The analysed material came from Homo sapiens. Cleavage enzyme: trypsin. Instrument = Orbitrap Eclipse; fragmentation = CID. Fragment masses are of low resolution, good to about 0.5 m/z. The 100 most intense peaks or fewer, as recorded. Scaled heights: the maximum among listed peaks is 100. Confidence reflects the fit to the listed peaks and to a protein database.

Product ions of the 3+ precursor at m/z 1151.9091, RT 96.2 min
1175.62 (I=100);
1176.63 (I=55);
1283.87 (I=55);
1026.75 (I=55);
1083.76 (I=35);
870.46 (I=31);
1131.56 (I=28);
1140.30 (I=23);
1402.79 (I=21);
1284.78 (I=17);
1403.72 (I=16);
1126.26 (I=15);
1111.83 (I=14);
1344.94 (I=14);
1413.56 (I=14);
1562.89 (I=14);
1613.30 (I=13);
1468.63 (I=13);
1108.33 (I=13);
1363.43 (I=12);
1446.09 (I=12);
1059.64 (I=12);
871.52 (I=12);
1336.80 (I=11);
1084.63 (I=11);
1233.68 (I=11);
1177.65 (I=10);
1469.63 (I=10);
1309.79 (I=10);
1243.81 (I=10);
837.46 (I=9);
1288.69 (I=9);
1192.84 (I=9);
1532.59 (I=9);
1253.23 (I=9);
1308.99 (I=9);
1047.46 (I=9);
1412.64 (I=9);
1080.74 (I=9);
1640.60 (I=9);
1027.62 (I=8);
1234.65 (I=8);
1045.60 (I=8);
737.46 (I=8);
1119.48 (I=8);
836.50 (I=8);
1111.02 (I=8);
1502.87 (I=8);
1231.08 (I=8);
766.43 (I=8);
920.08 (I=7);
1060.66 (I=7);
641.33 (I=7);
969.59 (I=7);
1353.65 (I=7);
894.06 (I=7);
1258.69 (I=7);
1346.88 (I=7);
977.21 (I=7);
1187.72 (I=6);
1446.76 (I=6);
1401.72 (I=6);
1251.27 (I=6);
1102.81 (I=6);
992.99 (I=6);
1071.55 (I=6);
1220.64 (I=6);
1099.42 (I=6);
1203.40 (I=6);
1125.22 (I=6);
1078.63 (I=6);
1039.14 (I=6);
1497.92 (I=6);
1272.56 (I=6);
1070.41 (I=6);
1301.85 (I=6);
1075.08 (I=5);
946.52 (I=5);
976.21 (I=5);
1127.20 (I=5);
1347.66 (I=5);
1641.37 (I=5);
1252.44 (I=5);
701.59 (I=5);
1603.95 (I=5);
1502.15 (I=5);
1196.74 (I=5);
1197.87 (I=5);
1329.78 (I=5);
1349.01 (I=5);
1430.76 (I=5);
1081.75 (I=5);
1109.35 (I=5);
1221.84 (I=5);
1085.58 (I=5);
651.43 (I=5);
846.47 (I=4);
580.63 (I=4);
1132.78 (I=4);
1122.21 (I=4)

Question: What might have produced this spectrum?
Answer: [+304.2071]-HLDYLIQC[+57.0215]TNEM[+15.9949]NVNIPQLADSLFER
Reliability: firm, 99%
Close rivals: none in contention

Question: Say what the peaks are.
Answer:
1175.62,y10
1176.63,y10 M+1
1026.75,b14 2+
1083.76,b15 2+
1140.30,b16 2+
1402.79,y12
1403.72,y12 M+1
1344.94,b20 2+
1562.89,b10
1446.09,b22 2+
1059.64,b6
1243.81,b18-H2O 2+
837.46,y7
1288.69,y11
1640.60,b25 2+
766.43,y6
977.21,b13 2+
1187.72,b7
1078.63,y9
1329.78,b8-H2O
1430.76,b9-H2O
651.43,y5

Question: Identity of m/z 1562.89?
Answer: m/z 1562.89 corresponds to b10, i.e. the first 10 residues (HLDYLIQCTN), charge 1+.

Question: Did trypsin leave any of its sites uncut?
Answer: The peptide contains none.

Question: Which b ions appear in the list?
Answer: b6, b7, b10, b13, b14, b15, b16, b20, b22 and b25.